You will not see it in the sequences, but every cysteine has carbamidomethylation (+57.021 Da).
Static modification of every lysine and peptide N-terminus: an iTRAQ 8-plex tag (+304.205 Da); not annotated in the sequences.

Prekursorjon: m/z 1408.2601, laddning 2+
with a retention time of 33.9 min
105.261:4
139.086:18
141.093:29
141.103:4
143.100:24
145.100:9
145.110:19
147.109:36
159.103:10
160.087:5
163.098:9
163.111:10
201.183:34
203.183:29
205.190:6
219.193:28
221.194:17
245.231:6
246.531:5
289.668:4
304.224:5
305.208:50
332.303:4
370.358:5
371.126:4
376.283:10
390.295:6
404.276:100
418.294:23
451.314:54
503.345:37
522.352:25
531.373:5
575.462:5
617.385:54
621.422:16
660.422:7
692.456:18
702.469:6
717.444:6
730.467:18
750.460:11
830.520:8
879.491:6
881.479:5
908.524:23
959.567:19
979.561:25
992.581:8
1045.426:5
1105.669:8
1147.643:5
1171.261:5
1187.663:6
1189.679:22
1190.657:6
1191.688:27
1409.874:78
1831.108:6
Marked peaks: 451.314 [y1 +K]; 522.352 [y2 +A]; 621.422 [y3 +V]; 692.456 [y4 +A]; 908.524 [y6 +SE]; 979.561 [y7 +A]; 404.276 [b1 +V]; 503.345 [b2 +V]; 617.385 [b3 +N]; 730.467 [b4 +I]; 376.283 [a1]; 702.469 [a4]; 305.208 [whole tag]
Peptide: VVNITNTEGDNYIVASEAVAK
ID confidence: secure
Formula: C109[13C]14H203N31[15N]2O41; Theoretical neutral mass: 2814.5225 Da; Precursor mass error: -6.0 ppm; Explained intensity: 42%; Measured neutral mass: 2814.506 Da; Residues the ladder does not order: T5-V14, S16-E17

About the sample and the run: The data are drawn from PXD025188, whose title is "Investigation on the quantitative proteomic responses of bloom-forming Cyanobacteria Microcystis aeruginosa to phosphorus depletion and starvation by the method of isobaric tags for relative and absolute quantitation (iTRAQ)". Organism of origin: Microcystis aeruginosa. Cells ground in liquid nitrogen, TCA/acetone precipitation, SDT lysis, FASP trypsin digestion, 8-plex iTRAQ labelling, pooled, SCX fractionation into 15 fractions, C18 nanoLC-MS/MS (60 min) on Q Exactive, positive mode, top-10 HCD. The sample: strain: FACHB-905; material: cells; medium: BG-11 with varied phosphorus; time: 7 days; mixed conditions: phosphorus 5.4 mg/L (2 replicates), 0.054 mg/L (3 replicates), 0 mg/L (3 replicates); fraction: SCX fraction 7. Digestion was done with trypsin. Recorded with HCD fragmentation (instrument: Q Exactive HF).